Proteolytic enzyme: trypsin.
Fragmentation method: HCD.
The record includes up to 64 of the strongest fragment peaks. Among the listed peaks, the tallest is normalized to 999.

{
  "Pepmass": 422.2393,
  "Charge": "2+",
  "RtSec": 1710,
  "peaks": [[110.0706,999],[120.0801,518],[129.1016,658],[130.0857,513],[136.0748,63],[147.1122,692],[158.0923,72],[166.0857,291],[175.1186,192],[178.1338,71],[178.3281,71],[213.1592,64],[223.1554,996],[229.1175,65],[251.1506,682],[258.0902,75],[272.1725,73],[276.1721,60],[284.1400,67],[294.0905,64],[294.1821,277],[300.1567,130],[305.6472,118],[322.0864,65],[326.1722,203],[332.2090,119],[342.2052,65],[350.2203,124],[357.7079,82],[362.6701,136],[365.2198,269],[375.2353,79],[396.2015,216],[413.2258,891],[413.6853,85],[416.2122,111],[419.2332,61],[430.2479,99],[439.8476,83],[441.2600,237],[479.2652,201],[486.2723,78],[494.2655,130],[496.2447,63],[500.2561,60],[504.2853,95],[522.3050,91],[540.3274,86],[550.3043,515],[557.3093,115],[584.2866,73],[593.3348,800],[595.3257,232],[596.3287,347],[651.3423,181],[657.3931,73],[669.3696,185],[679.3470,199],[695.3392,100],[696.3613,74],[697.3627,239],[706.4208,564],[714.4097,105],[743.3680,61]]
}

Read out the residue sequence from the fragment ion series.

The precursor sits at m/z 422.2393 with charge 2+, so the neutral mass is 842.464 Da.

Beginning at water plus a proton (19.018), read the y ions from the C-terminus:
y1 147.1122: +128.0944 = K
y2 294.1821: +147.0699 = F
y3 365.2198: +71.0377 = A
y4 494.2655: +129.0457 = E
y5 593.3348: +99.0693 = V
y6 706.4208: +113.0860 = L/I
Beyond the last y ion, up to the whole peptide (MH+): 137.05 = H

b ions read from the N-terminal end; the starting point is a proton (1.007):
b2 251.1506: +250.1433 = possibly H + L/I
b3 350.2203: +99.0697 = V
b4 479.2652: +129.0449 = E
b5 550.3043: +71.0391 = A
b6 697.3627: +147.0584 = F
Subtracting water and the last b ion from MH+: 128.10 = K

The spectrum is assigned to HIVEAFK, calculated mass 842.465 Da. The ladders do not distinguish L from I.

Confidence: 0.99
Fragment matches: {"y1 +K": 147.1122, "y2 +F": 294.1821, "y3 +A": 365.2198, "y4 +E": 494.2655, "y5 +V": 593.3348, "y6 +I": 706.4208, "b2 +HI": 251.1506, "b3 +V": 350.2203, "b4 +E": 479.2652, "b5 +A": 550.3043, "b6 +F": 697.3627, "y1-H2O": 129.1016, "y1-NH3": 130.0857, "y2-H2O": 276.1721, "b3-H2O": 332.2090, "b6-H2O": 679.3470, "a2": 223.1554, "a5": 522.3050, "int IV": 213.1592, "int VE": 229.1175, "int VEA": 300.1567, "int IVE": 342.2052, "imm. H": 110.0706, "imm. F": 120.0801}